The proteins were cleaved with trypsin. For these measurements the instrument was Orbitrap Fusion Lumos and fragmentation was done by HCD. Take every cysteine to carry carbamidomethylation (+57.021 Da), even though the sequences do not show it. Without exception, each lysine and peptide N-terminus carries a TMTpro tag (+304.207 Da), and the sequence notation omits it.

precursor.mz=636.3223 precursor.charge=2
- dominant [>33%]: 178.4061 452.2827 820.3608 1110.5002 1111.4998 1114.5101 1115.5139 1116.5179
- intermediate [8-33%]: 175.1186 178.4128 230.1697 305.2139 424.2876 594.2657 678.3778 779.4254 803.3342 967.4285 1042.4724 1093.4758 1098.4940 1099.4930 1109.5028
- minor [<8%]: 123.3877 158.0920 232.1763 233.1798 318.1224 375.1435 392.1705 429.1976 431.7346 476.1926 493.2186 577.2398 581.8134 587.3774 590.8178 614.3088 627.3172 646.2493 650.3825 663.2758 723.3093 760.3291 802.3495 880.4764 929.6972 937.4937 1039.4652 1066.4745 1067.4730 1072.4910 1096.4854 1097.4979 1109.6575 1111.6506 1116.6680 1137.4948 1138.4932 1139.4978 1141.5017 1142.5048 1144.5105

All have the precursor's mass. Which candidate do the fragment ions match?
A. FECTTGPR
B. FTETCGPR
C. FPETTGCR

Answer: C

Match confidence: 99%
Peaks accounted for:
* 158.09 = y1-NH3
* 175.12 = y1
* 305.21 = intact tag
* 318.12 = y2-NH3
* 375.14 = y3-NH3
* 392.17 = y3
* 424.29 = a1
* 429.20 = internal-PETT
* 452.28 = b1
* 476.19 = y4-NH3
* 493.22 = y4
* 577.24 = y5-NH3
* 594.27 = y5
* 627.32 = precursor-H2O++
* 646.25 = internal-PETTGC
* 650.38 = a3
* 678.38 = b3
* 723.31 = y6
* 779.43 = b4
* 802.35 = y7-H2O
* 803.33 = y7-NH3
* 820.36 = y7
* 880.48 = b5
* 937.49 = b6